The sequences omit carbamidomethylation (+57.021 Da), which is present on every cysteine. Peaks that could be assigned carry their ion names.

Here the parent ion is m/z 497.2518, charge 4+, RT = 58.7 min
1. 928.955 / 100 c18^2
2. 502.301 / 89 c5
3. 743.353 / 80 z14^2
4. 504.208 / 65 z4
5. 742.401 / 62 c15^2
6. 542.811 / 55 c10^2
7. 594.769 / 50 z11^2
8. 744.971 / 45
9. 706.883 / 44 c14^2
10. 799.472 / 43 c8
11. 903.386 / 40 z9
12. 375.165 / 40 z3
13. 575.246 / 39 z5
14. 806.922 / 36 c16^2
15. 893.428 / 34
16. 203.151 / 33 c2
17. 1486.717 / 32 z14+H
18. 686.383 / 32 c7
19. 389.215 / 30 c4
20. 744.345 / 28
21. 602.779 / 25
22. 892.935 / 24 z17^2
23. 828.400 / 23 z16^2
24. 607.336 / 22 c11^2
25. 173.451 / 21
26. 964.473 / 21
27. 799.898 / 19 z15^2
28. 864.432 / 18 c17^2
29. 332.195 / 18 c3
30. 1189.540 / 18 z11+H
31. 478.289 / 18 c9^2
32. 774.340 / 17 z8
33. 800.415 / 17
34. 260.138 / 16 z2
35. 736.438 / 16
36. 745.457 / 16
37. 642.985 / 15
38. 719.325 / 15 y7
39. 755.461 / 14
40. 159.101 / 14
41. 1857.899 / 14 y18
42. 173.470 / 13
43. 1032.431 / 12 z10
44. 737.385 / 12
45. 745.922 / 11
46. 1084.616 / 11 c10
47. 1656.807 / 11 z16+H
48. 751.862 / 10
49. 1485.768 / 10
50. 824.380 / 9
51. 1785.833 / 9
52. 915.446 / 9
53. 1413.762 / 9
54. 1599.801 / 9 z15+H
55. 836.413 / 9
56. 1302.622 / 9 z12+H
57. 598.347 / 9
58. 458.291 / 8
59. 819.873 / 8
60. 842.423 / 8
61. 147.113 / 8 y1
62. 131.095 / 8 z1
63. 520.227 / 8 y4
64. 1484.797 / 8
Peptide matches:
* KGEGISPLREEAAGAEDEK [99%]
Modified residues: none; Molecular formula: C82H136N24O33; Monoisotopic mass: 1984.9702 Da; Cleavages seen: 14 of 18; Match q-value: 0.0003; Source protein: Calmodulin-regulated spectrin-associated protein 2 (Camsap2, Q8C1B1)

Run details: Sample species: Mus musculus. Experimental condition: run type: fraction series; strain: C57BL/6; material: cerebellum; extract: synaptosome fraction; treatment: DSSO cross-linking; fraction: SCX fraction 19. Protease used: trypsin. Fragment spectra were generated by ETD and measured on LTQ Orbitrap Elite.